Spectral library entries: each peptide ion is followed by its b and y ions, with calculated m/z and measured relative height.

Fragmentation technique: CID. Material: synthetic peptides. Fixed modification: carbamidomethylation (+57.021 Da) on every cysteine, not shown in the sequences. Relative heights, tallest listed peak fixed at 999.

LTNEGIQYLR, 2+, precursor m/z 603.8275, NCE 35
(175.119 60) "y1+"
(215.139 112) "b2+"
(288.203 146) "y2+"
(329.182 66) "b3+"
(375.219 3) "y6++"
(451.266 478) "y3+"
(458.225 241) "b4+"
(496.762 549) "y8++"
(515.246 65) "b5+"
(547.285 244) "y9++"
(579.325 884) "y4+"
(628.330 148) "b6+"
(692.409 200) "y5+"
(749.430 999) "y6+"
(756.389 99) "b7+"
(878.473 240) "y7+"
(919.452 48) "b8+"
(992.516 536) "y8+"
(1032.536 83) "b9+"
(1093.564 44) "y9+"

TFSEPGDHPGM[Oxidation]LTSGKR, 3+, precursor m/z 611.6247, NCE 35
(249.123 97) "b2+"
(303.214 2) "y2+"
(331.203 3) "y6++"
(336.155 15) "b3+"
(360.235 3) "y3+"
(404.721 1) "y7++"
(433.232 1) "y8++"
(436.183 1) "b8++"
(447.267 73) "y4+"
(465.198 44) "b4+"
(481.758 31) "y9++"
(513.220 3) "b10++"
(548.315 10) "y5+"
(550.287 44) "y10++"
(562.251 6) "b5+"
(586.737 8) "b11++"
(619.272 2) "b6+"
(636.312 12) "y12++"
(643.280 3) "b12++"
(661.399 8) "y6+"
(684.838 590) "y13++"
(693.803 4) "b13++"
(734.299 5) "b7+"
(749.359 102) "y14++"
(792.875 999) "y15++"
(829.878 6) "b16++"
(865.456 2) "y8+"
(866.410 9) "y16++"
(871.358 7) "b8+"
(962.509 7) "y9+"
(1099.568 6) "y10+"
(1172.468 1) "b11+"
(1368.669 1) "y13+"
(1473.631 1) "b14+"
(1530.653 1) "b15+"

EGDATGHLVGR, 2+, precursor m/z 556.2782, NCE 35
(175.119 44) "y1+"
(187.071 16) "b2+"
(232.140 402) "y2+"
(291.180 77) "y5++"
(302.098 95) "b3+"
(319.690 81) "y6++"
(331.209 465) "y3+"
(334.635 1) "b7++"
(370.214 165) "y7++"
(373.135 48) "b4+"
(391.177 7) "b8++"
(405.733 659) "y8++"
(444.293 525) "y4+"
(463.246 250) "y9++"
(469.222 17) "b10++"
(474.183 78) "b5+"
(491.757 511) "y10++"
(531.205 70) "b6+"
(581.352 391) "y5+"
(638.373 999) "y6+"
(668.263 212) "b7+"
(739.421 615) "y7+"
(781.348 262) "b8+"
(810.458 165) "y8+"
(880.416 321) "b9+"
(925.485 32) "y9+"
(937.437 52) "b10+"
(982.506 7) "y10+"

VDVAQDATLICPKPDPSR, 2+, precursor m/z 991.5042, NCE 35
(314.171 9) "b3+"
(359.204 698) "y3+"
(385.208 13) "b4+"
(474.231 7) "y4+"
(513.267 19) "b5+"
(571.283 184) "y5+"
(591.819 4) "y10++"
(628.294 47) "b6+"
(642.342 4) "y11++"
(677.861 108) "y12++"
(699.331 54) "b7+"
(699.378 54) "y6+"
(706.366 3) "b13++"
(735.375 33) "y13++"
(754.893 6) "b14++"
(796.431 430) "y7+"
(799.404 67) "y14++"
(800.378 38) "b8+"
(812.406 24) "b15++"
(834.922 145) "y15++"
(884.457 325) "y16++"
(904.448 1) "b17++"
(913.463 70) "b9+"
(941.970 35) "y17++"
(956.462 771) "y8+"
(1026.547 72) "b10+"
(1069.546 308) "y9+"
(1182.630 196) "y10+"
(1186.577 55) "b11+"
(1283.630 194) "b12+"
(1283.678 194) "y11+"
(1354.715 256) "y12+"
(1411.725 20) "b13+"
(1469.742 127) "y13+"
(1508.778 9) "b14+"
(1597.800 31) "y14+"
(1623.805 999) "b15+"
(1668.837 11) "y15+"
(1807.890 12) "b17+"

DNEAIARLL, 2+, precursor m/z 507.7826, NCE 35
(230.077 156) "b2+"
(245.186 221) "y2+"
(293.208 2) "y5++"
(328.726 2) "y6++"
(359.120 172) "b3+"
(385.693 157) "b7++"
(393.248 23) "y7++"
(401.287 247) "y3+"
(430.157 440) "b4+"
(442.235 235) "b8++"
(450.269 18) "y8++"
(472.324 999) "y4+"
(543.241 428) "b5+"
(585.408 524) "y5+"
(614.278 113) "b6+"
(656.445 379) "y6+"
(770.379 454) "b7+"
(785.488 141) "y7+"
(883.463 282) "b8+"

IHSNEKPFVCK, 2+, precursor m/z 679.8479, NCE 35
(251.150 338) "b2+"
(291.138 5) "b5++"
(307.143 142) "y2+"
(338.182 54) "b3+"
(355.185 4) "b6++"
(403.711 1) "b7++"
(406.212 55) "y3+"
(452.225 20) "b4+"
(454.239 13) "y7++"
(477.246 4) "b8++"
(511.260 7) "y8++"
(526.780 9) "b9++"
(553.280 48) "y4+"
(554.776 201) "y9++"
(581.268 219) "b5+"
(606.795 209) "b10++"
(623.306 659) "y10++"
(650.333 413) "y5+"
(709.363 163) "b6+"
(778.428 207) "y6+"
(806.416 14) "b7+"
(907.471 83) "y7+"
(953.484 56) "b8+"
(1021.514 233) "y8+"
(1052.552 297) "b9+"
(1108.546 999) "y9+"
(1212.583 62) "b10+"
(1245.604 3) "y10+"

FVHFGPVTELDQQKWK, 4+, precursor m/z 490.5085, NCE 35
(147.113 3) "y1+"
(167.100 2) "y2++"
(197.120 4) "y4+++"
(231.147 13) "y3++"
(239.806 1) "y5+++"
(247.144 17) "b2+"
(266.139 2) "b4++"
(294.650 22) "b5++"
(295.176 6) "y4++"
(315.843 8) "y7+++"
(333.192 14) "y2+"
(343.176 117) "b6++"
(358.857 47) "y8+++"
(359.206 47) "y5++"
(384.203 32) "b3+"
(392.540 311) "y9+++"
(392.711 311) "b7++"
(416.719 43) "y6++"
(425.563 18) "y10+++"
(443.235 62) "b8++"
(457.914 63) "y11+++"
(461.287 11) "y3+"
(473.261 218) "y7++"
(476.921 40) "y12+++"
(507.756 18) "b9++"
(525.944 15) "y13+++"
(531.271 9) "b4+"
(537.783 231) "y8++"
(542.947 1) "b14+++"
(564.298 28) "b10++"
(571.630 73) "y14+++"
(588.293 999) "b5+"
(588.306 999) "y9++"
(589.346 147) "y4+"
(604.974 57) "b15+++"
(621.811 40) "b11++"
(637.841 84) "y10++"
(685.346 61) "b6+"
(686.367 75) "y11++"
(717.404 16) "y5+"
(749.870 2) "b13++"
(784.414 72) "b7+"
(788.412 2) "y13++"
(832.431 3) "y6+"
(885.462 5) "b8+"
(906.476 1) "y15++"
(945.515 1) "y7+"
(1014.504 3) "b9+"

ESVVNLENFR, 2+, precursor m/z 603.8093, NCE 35
(175.119 13) "y1+"
(217.082 16) "b2+"
(316.150 95) "b3+"
(322.187 149) "y2+"
(396.704 8) "y6++"
(415.219 113) "b4+"
(436.230 324) "y3+"
(446.238 161) "y7++"
(495.772 82) "y8++"
(529.262 52) "b5+"
(539.288 33) "y9++"
(565.273 763) "y4+"
(642.346 80) "b6+"
(678.357 451) "y5+"
(771.388 43) "b7+"
(792.400 999) "y6+"
(885.431 32) "b8+"
(891.468 358) "y7+"
(990.537 62) "y8+"
(1032.500 21) "b9+"
(1077.569 5) "y9+"

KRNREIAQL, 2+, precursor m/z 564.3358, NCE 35
(260.160 80) "y2+"
(278.177 79) "b4++"
(285.203 100) "b2+"
(331.198 86) "y3+"
(342.699 509) "b5++"
(365.216 6) "y6++"
(399.241 211) "b6++"
(399.246 211) "b3+"
(434.759 672) "b7++"
(444.282 147) "y4+"
(498.789 794) "b8++"
(500.288 750) "y8++"
(555.347 999) "b4+"
(573.324 50) "y5+"
(684.390 73) "b5+"
(729.425 118) "y6+"
(797.474 14) "b6+"
(843.468 425) "y7+"
(868.511 20) "b7+"
(996.570 17) "b8+"

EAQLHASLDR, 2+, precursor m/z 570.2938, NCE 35
(175.119 16) "y1+"
(201.087 1) "b2+"
(281.153 1) "y5++"
(290.146 7) "y2+"
(290.148 7) "b5++"
(329.146 26) "b3+"
(349.683 21) "y6++"
(369.182 1) "b7++"
(403.230 11) "y3+"
(406.225 11) "y7++"
(442.230 11) "b4+"
(470.254 23) "y8++"
(483.238 1) "b9++"
(490.262 65) "y4+"
(505.773 50) "y9++"
(561.299 999) "y5+"
(579.289 20) "b5+"
(650.326 27) "b6+"
(698.358 150) "y6+"
(737.358 7) "b7+"
(811.442 55) "y7+"
(850.442 4) "b8+"
(939.501 7) "y8+"
(965.469 32) "b9+"
(1010.538 1) "y9+"

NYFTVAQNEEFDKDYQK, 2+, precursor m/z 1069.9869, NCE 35
(425.182 142) "b3+"
(438.235 172) "y3+"
(526.230 77) "b4+"
(553.262 194) "y4+"
(601.272 3) "y9++"
(625.298 54) "b5+"
(658.294 8) "y10++"
(681.357 423) "y5+"
(696.335 60) "b6+"
(722.323 9) "y11++"
(757.842 85) "y12++"
(793.860 8) "b13++"
(796.384 163) "y6+"
(807.376 127) "y13++"
(824.394 48) "b7+"
(851.373 34) "b14++"
(857.900 341) "y14++"
(931.434 613) "y15++"
(932.905 51) "b15++"
(938.437 44) "b8+"
(943.452 245) "y7+"
(996.934 34) "b16++"
(1012.965 134) "y16++"
(1072.495 22) "y8+"
(1196.522 59) "b10+"
(1201.537 178) "y9+"
(1315.580 494) "y10+"
(1343.590 32) "b11+"
(1443.639 238) "y11+"
(1458.617 170) "b12+"
(1514.676 999) "y12+"
(1586.712 56) "b13+"
(1613.744 186) "y13+"
(1701.739 303) "b14+"
(1714.792 173) "y14+"
(1861.860 38) "y15+"
(1864.802 144) "b15+"
(1992.861 54) "b16+"

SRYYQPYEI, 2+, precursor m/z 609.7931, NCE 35
(244.140 13) "b2+"
(261.145 34) "y2+"
(285.637 1) "b4++"
(349.666 2) "b5++"
(398.193 10) "b6++"
(407.204 8) "b3+"
(424.208 5) "y3+"
(479.725 55) "b7++"
(521.261 568) "y4+"
(544.246 999) "b8++"
(566.277 13) "y8++"
(570.267 54) "b4+"
(649.319 37) "y5+"
(698.326 631) "b5+"
(795.378 8) "b6+"
(812.383 4) "y6+"
(958.442 152) "b7+"
(975.446 12) "y7+"
(1087.484 91) "b8+"

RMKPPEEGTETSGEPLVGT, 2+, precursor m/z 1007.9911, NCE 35
(288.149 5) "b2+"
(389.239 4) "y4+"
(416.244 98) "b3+"
(486.292 153) "y5+"
(513.297 11) "b4+"
(578.277 15) "b10++"
(610.349 7) "b5+"
(615.335 12) "y6+"
(628.801 16) "b11++"
(672.317 16) "b12++"
(672.356 16) "y7+"
(700.827 12) "b13++"
(739.392 61) "b6+"
(759.388 24) "y8+"
(765.349 231) "b14++"
(813.875 116) "b15++"
(860.436 32) "y9+"
(864.420 4) "y17++"
(868.435 117) "b7+"
(870.417 485) "b16++"
(919.951 999) "b17++"
(925.456 34) "b8+"
(948.462 195) "b18++"
(1026.504 21) "b9+"
(1147.548 29) "y12+"
(1155.546 91) "b10+"
(1256.594 26) "b11+"
(1276.590 16) "y13+"
(1343.626 27) "b12+"
(1400.647 34) "b13+"
(1405.633 2) "y14+"
(1502.686 8) "y15+"
(1529.690 368) "b14+"
(1599.738 141) "y16+"
(1626.743 1) "b15+"
(1727.833 10) "y17+"
(1739.827 7) "b16+"
(1838.895 4) "b17+"